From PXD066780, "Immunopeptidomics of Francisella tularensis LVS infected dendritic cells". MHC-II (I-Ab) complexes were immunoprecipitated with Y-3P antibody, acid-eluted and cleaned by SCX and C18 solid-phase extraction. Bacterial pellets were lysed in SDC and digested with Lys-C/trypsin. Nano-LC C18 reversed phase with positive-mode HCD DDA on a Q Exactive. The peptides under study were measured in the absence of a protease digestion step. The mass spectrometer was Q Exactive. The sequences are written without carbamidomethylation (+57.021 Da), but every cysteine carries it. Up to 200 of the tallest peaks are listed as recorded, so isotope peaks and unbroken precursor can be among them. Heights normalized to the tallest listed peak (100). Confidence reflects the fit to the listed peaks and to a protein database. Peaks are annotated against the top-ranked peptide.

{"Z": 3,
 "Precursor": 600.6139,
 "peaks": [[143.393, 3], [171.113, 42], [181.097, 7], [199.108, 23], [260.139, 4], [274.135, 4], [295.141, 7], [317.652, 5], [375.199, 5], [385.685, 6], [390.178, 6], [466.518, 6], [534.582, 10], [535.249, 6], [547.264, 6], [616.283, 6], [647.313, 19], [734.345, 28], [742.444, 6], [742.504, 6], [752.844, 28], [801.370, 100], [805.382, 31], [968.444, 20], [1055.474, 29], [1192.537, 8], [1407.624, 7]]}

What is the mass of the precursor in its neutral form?
Neutral mass: 1798.820 Da; formula: (m/z − 1.00728) × 3.

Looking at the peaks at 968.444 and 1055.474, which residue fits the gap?
Difference 87.030, in line with serine (S) (residue mass 87.032).

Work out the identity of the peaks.
- 375.199: y3 +AER
- 647.313: y6 +SNA
- 734.345: y7 +S
- 805.382: y8 +A
- 968.444: y9 +Y
- 1055.474: y10 +S
- 1192.537: y11 +H
- 1407.624: y13 +SQ
- 752.844: y14^2+ +P
- 801.370: y15^2+ +P
- 534.582: y15^3+
- 199.108: b2 +PT
- 181.097: b2-H2O
- 171.113: a2
- 547.264: internal PPSQH

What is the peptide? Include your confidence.
PTPPSQHSYASSNAAER, firm, 99%